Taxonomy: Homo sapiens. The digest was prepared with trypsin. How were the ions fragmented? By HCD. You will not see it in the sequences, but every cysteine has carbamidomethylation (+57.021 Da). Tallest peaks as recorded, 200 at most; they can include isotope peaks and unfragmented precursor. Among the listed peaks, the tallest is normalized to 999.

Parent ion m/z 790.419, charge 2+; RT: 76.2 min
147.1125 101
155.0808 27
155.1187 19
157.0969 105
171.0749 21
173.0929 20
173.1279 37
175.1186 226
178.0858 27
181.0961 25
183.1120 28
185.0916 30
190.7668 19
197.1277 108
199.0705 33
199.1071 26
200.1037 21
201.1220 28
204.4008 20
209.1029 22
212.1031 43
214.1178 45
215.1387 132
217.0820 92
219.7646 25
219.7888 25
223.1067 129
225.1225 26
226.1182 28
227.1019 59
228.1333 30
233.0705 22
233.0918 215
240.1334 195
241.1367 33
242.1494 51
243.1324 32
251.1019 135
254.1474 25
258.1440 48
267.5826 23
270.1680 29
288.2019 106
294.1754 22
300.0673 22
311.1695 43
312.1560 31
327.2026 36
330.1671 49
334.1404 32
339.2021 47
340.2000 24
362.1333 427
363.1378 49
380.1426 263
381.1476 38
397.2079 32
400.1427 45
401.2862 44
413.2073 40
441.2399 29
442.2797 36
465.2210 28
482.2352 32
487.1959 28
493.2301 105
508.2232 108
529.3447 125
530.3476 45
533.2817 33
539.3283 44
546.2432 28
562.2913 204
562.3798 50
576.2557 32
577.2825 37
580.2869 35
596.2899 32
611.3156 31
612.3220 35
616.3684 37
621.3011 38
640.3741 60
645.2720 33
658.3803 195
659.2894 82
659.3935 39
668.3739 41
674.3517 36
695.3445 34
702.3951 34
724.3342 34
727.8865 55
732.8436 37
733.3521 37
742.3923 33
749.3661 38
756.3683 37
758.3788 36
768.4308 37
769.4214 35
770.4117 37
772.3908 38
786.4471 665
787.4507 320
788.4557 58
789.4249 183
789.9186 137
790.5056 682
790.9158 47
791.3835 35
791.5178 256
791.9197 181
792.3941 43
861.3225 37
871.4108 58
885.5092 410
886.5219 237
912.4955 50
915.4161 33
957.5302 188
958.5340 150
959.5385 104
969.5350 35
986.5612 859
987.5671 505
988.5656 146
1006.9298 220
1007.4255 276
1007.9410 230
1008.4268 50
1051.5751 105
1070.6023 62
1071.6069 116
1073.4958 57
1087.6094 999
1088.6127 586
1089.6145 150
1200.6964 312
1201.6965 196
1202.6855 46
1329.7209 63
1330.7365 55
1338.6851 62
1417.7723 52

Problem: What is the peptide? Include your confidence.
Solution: YSELTTVQQ(deam)QLIR
Confidence: 95%

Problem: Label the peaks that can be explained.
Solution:
- y1+, 175.1186
- y2+, 288.2019
- y3+, 401.2862
- y4+, 529.3447
- y5+, 658.3803
- y6+, 786.4471
- y7+, 885.5092
- y8+, 986.5612
- y9+, 1087.6094
- y10+, 1200.6964
- y11+, 1329.7209
- b2+, 251.1019
- b3+, 380.1426
- b4+, 493.2301
- y6-NH3+, 769.4214
- y8-NH3+, 969.5350
- b2-H2O+, 233.0918
- b3-H2O+, 362.1333
- a2+, 223.1067
- int. TV-CO, 173.1279
- int. TV-H2O, 183.1120
- int. LT-H2O, 197.1277
- int. SE-H2O, 199.0705
- int. TV, 201.1220
- int. LT, 215.1387
- int. SE, 217.0820
- int. EL-H2O, 225.1225
- int. VQ, 228.1333
- int. QL, 242.1494
- int. EL, 243.1324
- int. SEL-H2O, 312.1560
- int. SEL, 330.1671
- b3-H2O+ iso1, 363.1378
- b3+ iso1, 381.1476
- y4+ iso1, 530.3476
- y6+ iso1, 787.4507
- y6+ iso2, 788.4557
- y8+ iso1, 987.5671
- y8+ iso2, 988.5656
- y9+ iso1, 1088.6127
- y9+ iso2, 1089.6145
- y10+ iso1, 1201.6965

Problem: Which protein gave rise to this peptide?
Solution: Exportin-T (XPOT, O43592), residues 68 to 80.